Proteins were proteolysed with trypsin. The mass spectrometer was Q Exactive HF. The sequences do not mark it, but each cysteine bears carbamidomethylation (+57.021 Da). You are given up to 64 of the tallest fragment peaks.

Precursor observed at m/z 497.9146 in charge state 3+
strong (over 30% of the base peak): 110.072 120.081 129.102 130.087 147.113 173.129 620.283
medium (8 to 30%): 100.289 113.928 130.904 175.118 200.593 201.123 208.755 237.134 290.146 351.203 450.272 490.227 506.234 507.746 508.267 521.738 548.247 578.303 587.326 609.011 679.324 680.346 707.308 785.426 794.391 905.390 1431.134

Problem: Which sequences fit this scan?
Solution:
  FRSDNSPTHVGFK [near certain, 99%]

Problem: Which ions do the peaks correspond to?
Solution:
110.07  imm H
120.08  imm F
129.10  y1-H2O
130.09  y1-NH3
147.11  y1
237.13  internal HV
351.20  y3
450.27  y4
506.23  b4
521.74  b9++
587.33  y5
620.28  b5
707.31  b6
785.43  y7

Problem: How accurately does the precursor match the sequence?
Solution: The error is -3.1 ppm relative to the theoretical m/z of 497.9162.